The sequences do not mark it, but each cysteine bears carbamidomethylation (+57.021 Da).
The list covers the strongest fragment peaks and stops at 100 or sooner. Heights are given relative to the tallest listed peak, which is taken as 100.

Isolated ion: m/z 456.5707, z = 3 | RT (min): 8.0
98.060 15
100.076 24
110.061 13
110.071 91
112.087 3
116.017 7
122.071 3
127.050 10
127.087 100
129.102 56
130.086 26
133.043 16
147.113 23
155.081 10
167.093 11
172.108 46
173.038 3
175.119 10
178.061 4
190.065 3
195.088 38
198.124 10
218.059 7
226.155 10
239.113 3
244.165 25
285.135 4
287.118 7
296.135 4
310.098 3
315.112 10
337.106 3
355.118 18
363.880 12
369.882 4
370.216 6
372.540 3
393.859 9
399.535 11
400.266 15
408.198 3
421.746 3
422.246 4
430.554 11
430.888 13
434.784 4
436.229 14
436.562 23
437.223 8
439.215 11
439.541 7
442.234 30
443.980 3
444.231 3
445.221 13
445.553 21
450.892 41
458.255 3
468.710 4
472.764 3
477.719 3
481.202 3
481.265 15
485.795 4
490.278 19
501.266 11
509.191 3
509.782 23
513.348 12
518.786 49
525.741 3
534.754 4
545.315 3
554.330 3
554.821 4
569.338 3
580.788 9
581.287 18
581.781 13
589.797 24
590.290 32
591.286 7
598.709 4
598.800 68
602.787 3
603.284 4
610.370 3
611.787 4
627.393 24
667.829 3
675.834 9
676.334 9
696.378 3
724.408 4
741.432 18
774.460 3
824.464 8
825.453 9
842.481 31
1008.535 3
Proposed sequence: (carb)-KCGHTNNLRPK - very strong, 99%
Monoisotopic mass: 1366.6888 Da
Error: +1.1 ppm
Bond coverage: 10 of 10
From protein: Ubiquitin-ribosomal protein eL40 fusion protein (UBA52, P62987)
Species: Homo sapiens
Neutral mass: 1366.690 Da
Marked peaks:
m/z 147.113: y1+
m/z 244.165: y2+
m/z 400.266: y3+
m/z 513.348: y4+
m/z 627.393: y5+
m/z 741.432: y6+
m/z 842.481: y7+
m/z 421.746: y7++
m/z 490.278: y8++
m/z 518.786: y9++
m/z 598.800: y10++
m/z 399.535: y10+++
m/z 172.108: b1+
m/z 129.102: y1-H2O+
m/z 130.086: y1-NH3+
m/z 226.155: y2-H2O+
m/z 610.370: y5-NH3+
m/z 724.408: y6-NH3+
m/z 824.464: y7-H2O+
m/z 825.453: y7-NH3+
m/z 481.265: y8-H2O++
m/z 509.782: y9-H2O++
m/z 589.797: y10-H2O++
m/z 590.290: y10-NH3++
m/z 315.112: b2-NH3+
m/z 509.191: b4-NH3+
m/z 602.787: b10-NH3++
m/z 450.892: precursor-NH3+++
m/z 167.093: int. GH-CO
m/z 190.065: int. CG-CO
m/z 195.088: int. GH
m/z 218.059: int. CG
m/z 239.113: int. HT
m/z 296.135: int. GHT
m/z 355.118: int. CGH
m/z 110.071: H immonium
m/z 112.087: R-NH3 immonium
m/z 133.043: C(cam) immonium
m/z 603.284: b10-NH3++ isotope

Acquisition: In terms of species, the sample is from Homo sapiens. Sample conditions: strain: LoVo. The protease here was trypsin. Which fragmentation method? HCD.